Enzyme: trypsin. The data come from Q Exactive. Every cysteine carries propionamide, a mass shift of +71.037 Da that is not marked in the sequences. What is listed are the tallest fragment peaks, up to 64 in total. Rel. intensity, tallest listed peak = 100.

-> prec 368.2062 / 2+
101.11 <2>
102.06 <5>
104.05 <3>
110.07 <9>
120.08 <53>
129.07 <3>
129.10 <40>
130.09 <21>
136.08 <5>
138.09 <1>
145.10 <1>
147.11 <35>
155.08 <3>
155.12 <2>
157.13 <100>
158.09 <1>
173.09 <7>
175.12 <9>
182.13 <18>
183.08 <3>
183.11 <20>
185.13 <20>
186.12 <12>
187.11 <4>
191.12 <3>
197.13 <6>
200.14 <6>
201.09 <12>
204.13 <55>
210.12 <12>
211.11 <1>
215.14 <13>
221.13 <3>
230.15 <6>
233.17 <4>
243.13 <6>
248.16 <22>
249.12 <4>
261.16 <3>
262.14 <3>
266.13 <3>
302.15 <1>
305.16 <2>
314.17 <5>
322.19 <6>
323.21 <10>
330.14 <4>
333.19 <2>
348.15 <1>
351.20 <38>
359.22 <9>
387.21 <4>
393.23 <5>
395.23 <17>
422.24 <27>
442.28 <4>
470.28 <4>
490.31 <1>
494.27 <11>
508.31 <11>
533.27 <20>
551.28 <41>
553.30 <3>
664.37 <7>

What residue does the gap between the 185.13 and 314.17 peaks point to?
A gap of 129.04 fits glutamate (E), residue mass 129.04.

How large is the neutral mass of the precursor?
734.398 Da; that is (m/z − 1.00728) times 2.

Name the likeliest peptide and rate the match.
ALEAFGK 99%

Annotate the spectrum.
| m/z | ion |
|---|---|
| 157.13 | a2 |
| 204.13 | y2 |
| 120.08 | imm(F) |
| 551.28 | y5 |
| 129.10 | y1-18 |
| 351.20 | y3 |
| 147.11 | y1 |
| 422.24 | y4 |
| 130.09 | y1-17 |
| 533.27 | y5-18 |
| 185.13 | b2 |
| 215.14 | int. LE-28 |
| 186.12 | y2-18 |
| 201.09 | int. EA |
| 664.37 | y6 |
| 173.09 | int. EA-28 |
| 243.13 | int. LE |
| 314.17 | b3 |
| 102.06 | imm(E) |
| 330.14 | int. EAF-18 |
| 187.11 | y2-17 |
| 183.08 | int. EA-18 |
| 333.19 | y3-18 |
| 101.11 | imm(K) |
| 348.15 | int. EAF |

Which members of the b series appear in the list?
b2 and b3.

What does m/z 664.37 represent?
m/z 664.37 is assigned as y6, that is, the last 6 residues (LEAFGK), charge 1+.